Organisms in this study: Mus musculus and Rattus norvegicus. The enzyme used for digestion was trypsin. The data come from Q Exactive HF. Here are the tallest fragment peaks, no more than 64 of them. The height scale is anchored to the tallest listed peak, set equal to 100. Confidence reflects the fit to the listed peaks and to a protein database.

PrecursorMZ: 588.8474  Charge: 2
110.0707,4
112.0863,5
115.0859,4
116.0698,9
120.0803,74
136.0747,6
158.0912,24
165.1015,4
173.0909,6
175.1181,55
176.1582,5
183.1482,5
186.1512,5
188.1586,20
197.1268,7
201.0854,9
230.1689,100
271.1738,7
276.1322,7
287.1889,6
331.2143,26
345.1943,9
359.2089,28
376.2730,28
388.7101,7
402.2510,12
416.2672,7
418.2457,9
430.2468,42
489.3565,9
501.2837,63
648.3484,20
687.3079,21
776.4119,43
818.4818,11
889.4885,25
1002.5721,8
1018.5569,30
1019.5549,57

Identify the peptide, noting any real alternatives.
[TMT6plex]-EAAFQLLR, very high

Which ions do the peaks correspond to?
y1+: 175.12
y7+: 818.48
b1+: 359.21
b2+: 430.25
b3+: 501.28
b4+: 648.35
b5+: 776.41
b6+: 889.49
b7+: 1002.57
y1-NH3+: 158.09
y2-NH3+: 271.17
a1+: 331.21
a2+: 402.25
FQ internal: 276.13
imm R-NH3: 112.09
imm F: 120.08
cleaved tag: 230.17

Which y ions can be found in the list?
y1 and y7.

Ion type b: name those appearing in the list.
b1, b2, b3, b4, b5, b6 and b7.